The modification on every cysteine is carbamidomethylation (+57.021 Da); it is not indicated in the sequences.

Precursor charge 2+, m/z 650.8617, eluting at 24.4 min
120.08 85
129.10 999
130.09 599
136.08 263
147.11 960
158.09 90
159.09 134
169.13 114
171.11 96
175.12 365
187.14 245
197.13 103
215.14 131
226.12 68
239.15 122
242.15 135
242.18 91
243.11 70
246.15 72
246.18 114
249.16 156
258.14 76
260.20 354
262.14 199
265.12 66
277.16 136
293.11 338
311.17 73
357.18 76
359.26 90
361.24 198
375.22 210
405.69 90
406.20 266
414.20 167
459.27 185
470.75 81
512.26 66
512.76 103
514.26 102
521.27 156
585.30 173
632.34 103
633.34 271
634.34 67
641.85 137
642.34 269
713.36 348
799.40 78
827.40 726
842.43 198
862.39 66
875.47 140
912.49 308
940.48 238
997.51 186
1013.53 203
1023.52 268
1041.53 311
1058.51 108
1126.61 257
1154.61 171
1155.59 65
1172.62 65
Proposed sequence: VREEAQNLTLK
P(correct): 0.99
Chemical formula: C55H97N17O19
Error: -4.5 ppm
Share of listed intensity explained: 61%
Cleavages seen: 7 of 10
Neutral mass: 1299.709 Da
Residues the ladder does not order: V1-E4
Ions assigned:
| m/z | ion |
|---|---|
| 129.10 | y1-H2O |
| 147.11 | y1 |
| 827.40 | b7 |
| 130.09 | y1-NH3 |
| 260.20 | y2 |
| 713.36 | b6 |
| 1041.53 | b9 |
| 912.49 | a8 |
| 1023.52 | b9-H2O |
| 1126.61 | a10 |
| 187.14 | LT-CO internal |
| 940.48 | b8 |
| 1013.53 | a9 |
| 361.24 | y3 |
| 585.30 | b5 |
| 1154.61 | b10 |
| 414.20 | b7++ |
| 521.27 | b9++ |
| 641.85 | parent-H2O++ |
| 215.14 | LT internal |
| 239.15 | b2-NH3 |
| 512.76 | b9-NH3++ |
| 197.13 | LT-H2O internal |
| 514.26 | b4 |
| 405.69 | b7-NH3++ |
| 470.75 | b8++ |
| 799.40 | a7 |
| 357.18 | b6++ |
| 243.11 | QN internal |
| 512.26 | b9-H2O++ |

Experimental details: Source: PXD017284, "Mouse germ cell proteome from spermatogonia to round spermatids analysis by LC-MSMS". The sample under study is from Mus musculus. Sample details: material: male germ cells; fraction: fraction 1. For digestion, trypsin was used. Instrument: Q Exactive HF (fragmentation by HCD).